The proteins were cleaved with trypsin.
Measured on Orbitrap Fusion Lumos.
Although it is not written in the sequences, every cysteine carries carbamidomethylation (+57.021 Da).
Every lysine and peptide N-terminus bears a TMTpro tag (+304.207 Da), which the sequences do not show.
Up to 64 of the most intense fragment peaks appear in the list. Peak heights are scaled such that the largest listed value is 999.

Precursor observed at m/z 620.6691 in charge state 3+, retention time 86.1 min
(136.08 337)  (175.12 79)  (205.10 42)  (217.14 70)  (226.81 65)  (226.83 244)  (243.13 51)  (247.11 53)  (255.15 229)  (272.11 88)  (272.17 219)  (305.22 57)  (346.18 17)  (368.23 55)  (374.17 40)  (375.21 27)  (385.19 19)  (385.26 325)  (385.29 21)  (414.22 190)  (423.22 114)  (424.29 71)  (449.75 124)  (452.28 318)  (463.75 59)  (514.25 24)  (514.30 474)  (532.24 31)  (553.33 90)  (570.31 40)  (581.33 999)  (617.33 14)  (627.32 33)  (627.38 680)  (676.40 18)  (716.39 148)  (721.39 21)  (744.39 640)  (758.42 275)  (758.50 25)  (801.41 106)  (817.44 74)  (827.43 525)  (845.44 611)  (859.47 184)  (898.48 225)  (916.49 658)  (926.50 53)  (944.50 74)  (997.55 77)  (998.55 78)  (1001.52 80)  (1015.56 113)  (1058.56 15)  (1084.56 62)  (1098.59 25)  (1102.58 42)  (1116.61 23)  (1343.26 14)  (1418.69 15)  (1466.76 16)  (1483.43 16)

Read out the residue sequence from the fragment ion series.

The precursor at m/z 620.6691 with charge 3+ has a neutral mass of 1858.985 Da.

The y ions, taken from the C-terminus, build up from water plus a proton (19.018):
y1 175.12: +156.10 = R
y2 272.17: +97.05 = P
y3 385.26: +113.09 = L/I
y4 514.30: +129.04 = E
y5 627.38: +113.08 = L/I
y6 758.42: +131.04 = M
y7 859.47: +101.05 = T
y8 916.49: +57.02 = G
y9 1015.56: +99.07 = V
y10 1116.61: +101.05 = T
Difference between MH+ and the last y ion: 743.38 = a gap (residues unknown)

b-ion series, N-terminus onward, starting at 1.007 (a proton):
b1 452.28: +451.27 = F with the terminal +304.21
b2 581.33: +129.05 = E
b3 744.39: +163.06 = Y
b4 845.44: +101.05 = T
b5 944.50: +99.06 = V
b6 1001.52: +57.02 = G
b7 1102.58: +101.06 = T

Assigned peptide FEYTVGTMIELPR, theoretical mass 1858.982 Da. Note that the steps do not separate L from I.

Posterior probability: 99%
Ions assigned: 136.08 = immonium Y | 175.12 = y1 | 243.13 = int(IE) | 255.15 = y2-17 | 272.17 = y2 | 305.22 = tag ion | 346.18 = int(TMI) | 368.23 = y3-17 | 374.17 = int(MIE) | 385.26 = y3 | 424.29 = a1 | 452.28 = b1 | 514.30 = y4 | 553.33 = a2 | 581.33 = b2 | 627.38 = y5 | 716.39 = a3 | 744.39 = b3 | 758.42 = y6 | 817.44 = a4 | 827.43 = b4-18 | 845.44 = b4 | 859.47 = y7 | 898.48 = y8-18 | 916.49 = y8 | 926.50 = b5-18 | 944.50 = b5 | 997.55 = y9-18 | 998.55 = y9-18 iso1 | 1001.52 = b6 | 1015.56 = y9 | 1084.56 = b7-18 | 1098.59 = y10-18 | 1102.58 = b7 | 1116.61 = y10